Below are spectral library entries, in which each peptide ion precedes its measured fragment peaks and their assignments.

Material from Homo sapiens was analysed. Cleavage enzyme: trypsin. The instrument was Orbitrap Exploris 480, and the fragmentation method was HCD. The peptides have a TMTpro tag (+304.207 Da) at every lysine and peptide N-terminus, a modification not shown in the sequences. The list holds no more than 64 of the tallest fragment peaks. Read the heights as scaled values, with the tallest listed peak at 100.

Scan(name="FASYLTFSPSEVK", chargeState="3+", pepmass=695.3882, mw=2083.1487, mz=[110.071, 120.081, 136.076, 157.097, 159.092, 167.082, 175.119, 183.113, 185.092, 197.129, 199.072, 215.139, 217.082, 221.129, 223.108, 230.170, 232.177, 233.181, 235.108, 249.124, 254.114, 296.124, 305.215, 314.135, 318.145, 323.225, 360.192, 378.206, 388.288, 418.298, 424.287, 432.260, 450.318, 451.320, 452.283, 461.304, 475.320, 485.272, 494.277, 523.320, 548.372, 550.388, 562.352, 582.356, 592.341, 598.390, 609.349, 610.352, 661.421, 675.435, 679.431, 745.420, 748.454, 755.404, 766.463, 772.414, 773.415, 776.448, 863.515, 886.498, 950.547, 969.536, 987.548, 1116.610], intensity=[11, 100, 62, 18, 4, 12, 5, 3, 17, 10, 3, 6, 6, 12, 3, 19, 4, 6, 4, 5, 3, 10, 28, 10, 3, 3, 7, 5, 13, 5, 6, 6, 3, 87, 19, 5, 3, 5, 5, 23, 3, 30, 5, 6, 26, 7, 4, 58, 4, 7, 16, 16, 4, 17, 25, 4, 69, 3, 28, 25, 7, 31, 12, 3], ann=["", "immonium F", "immonium Y", "internal SP-CO", "", "internal SP-H2O", "", "", "internal SP", "internal LT-H2O", "internal SE-H2O", "internal LT", "internal SE", "internal TF-CO", "", "", "", "", "internal FS", "internal TF", "", "internal PSE-H2O", "intact tag", "internal PSE", "", "", "", "", "", "", "a1", "y5 2+", "", "y1", "b1", "", "", "", "", "b2", "", "y2", "", "a3", "b3-H2O", "", "", "b3", "y3-H2O", "", "y3", "a4", "y4-H2O", "b4-H2O", "y4", "y11-H2O 2+", "b4", "", "y5", "b5", "y6", "b6-H2O", "b6", "b7-H2O"])
Posterior probability: 0.99

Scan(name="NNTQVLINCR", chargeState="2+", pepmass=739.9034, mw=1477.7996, mz=[110.071, 112.087, 115.087, 116.071, 136.076, 152.057, 158.093, 175.119, 199.180, 218.059, 228.134, 230.114, 230.170, 233.180, 261.102, 278.128, 288.203, 305.214, 308.672, 317.678, 326.113, 344.156, 358.118, 372.702, 375.145, 392.171, 419.257, 431.241, 443.225, 488.229, 505.255, 533.300, 618.339, 634.346, 717.410, 734.410, 744.396, 762.406, 828.436, 833.477, 845.467, 861.475, 946.509, 974.557, 1043.528, 1060.556, 1157.574, 1174.601, 1246.633, 1249.643, 1274.646, 1279.658, 1280.665, 1300.647, 1301.648, 1304.658, 1305.662, 1306.665, 1317.672, 1318.671, 1321.682, 1322.686, 1323.690, 1324.689], intensity=[10, 13, 5, 5, 5, 11, 8, 60, 5, 6, 8, 6, 21, 9, 8, 11, 6, 17, 12, 9, 9, 5, 9, 7, 19, 14, 12, 5, 7, 5, 13, 15, 17, 17, 11, 6, 5, 38, 5, 5, 12, 25, 11, 13, 7, 12, 6, 11, 6, 12, 6, 5, 7, 16, 18, 13, 13, 21, 55, 100, 54, 56, 83, 89], ann=["", "immonium R-NH3", "", "", "", "", "y1-NH3", "y1", "", "", "", "", "", "", "y2-NH3", "y2", "", "intact tag", "", "", "", "internal NTQ", "", "", "y3-NH3", "y3", "b1", "", "internal NTQV", "y4-NH3", "y4", "b2", "y5", "b3", "y6", "a4", "b4-H2O", "b4", "y7-NH3", "a5", "y7", "b5", "y8", "b6", "y9-NH3", "y9", "", "", "", "", "", "", "", "", "", "", "", "", "", "", "", "", "", ""])
Posterior probability: 0.99